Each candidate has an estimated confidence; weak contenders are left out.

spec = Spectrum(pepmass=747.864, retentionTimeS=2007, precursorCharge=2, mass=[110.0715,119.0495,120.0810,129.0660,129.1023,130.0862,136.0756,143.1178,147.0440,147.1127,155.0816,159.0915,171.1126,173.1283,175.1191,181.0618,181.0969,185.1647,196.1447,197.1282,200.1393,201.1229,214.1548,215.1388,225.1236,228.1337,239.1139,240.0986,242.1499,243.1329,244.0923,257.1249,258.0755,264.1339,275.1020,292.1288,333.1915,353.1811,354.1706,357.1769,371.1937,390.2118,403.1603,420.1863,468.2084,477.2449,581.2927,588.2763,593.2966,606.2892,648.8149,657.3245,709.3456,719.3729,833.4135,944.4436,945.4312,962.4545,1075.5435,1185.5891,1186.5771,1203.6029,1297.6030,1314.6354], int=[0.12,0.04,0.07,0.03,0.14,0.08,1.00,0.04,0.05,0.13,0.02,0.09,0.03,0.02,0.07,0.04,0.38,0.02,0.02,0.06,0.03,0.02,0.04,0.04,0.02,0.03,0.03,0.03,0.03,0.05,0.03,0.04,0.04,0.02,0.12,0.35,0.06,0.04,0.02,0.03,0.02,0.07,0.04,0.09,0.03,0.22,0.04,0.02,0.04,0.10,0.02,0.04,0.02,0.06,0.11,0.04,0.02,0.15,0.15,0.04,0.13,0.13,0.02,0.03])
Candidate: YQQLENLESGWK - confident
Mods: none
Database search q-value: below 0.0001
Order not fixed by the main ion series: Y1-Q2
Fragment annotation: 129.1023 y1-H2O | 130.0862 y1-NH3 | 136.0756 immonium Y | 147.1127 y1 | 159.0915 immonium W | 200.1393 internal NL-CO | 214.1548 internal QL-CO | 215.1388 internal LE-CO | 225.1236 internal LE-H2O | 228.1337 internal NL | 242.1499 internal QL | 243.1329 internal LE | 244.0923 internal EN | 257.1249 internal QQ | 264.1339 a2 | 275.1020 b2-NH3 | 292.1288 b2 | 333.1915 y2 | 353.1811 internal QLE-H2O | 357.1769 internal LEN | 371.1937 internal QLE | 390.2118 y3 | 403.1603 b3-NH3 | 420.1863 b3 | 477.2449 y4 | 588.2763 y5-H2O | 593.2966 y10-H2O^2 | 606.2892 y5 | 657.3245 y11-H2O^2 | 719.3729 y6 | 833.4135 y7 | 944.4436 y8-H2O | 945.4312 y8-NH3 | 962.4545 y8 | 1075.5435 y9 | 1185.5891 y10-H2O | 1186.5771 y10-NH3 | 1203.6029 y10 | 1314.6354 y11-NH3

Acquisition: The sample material stems from Salmonella enterica subsp. enterica serovar Cerro. Experimental condition: strain: Cerro 87; material: cell lysate pull-down; medium: LB; treatment: PT-modified DNA probe B12 pull-down. Cleaved with trypsin. These spectra were measured on Q Exactive.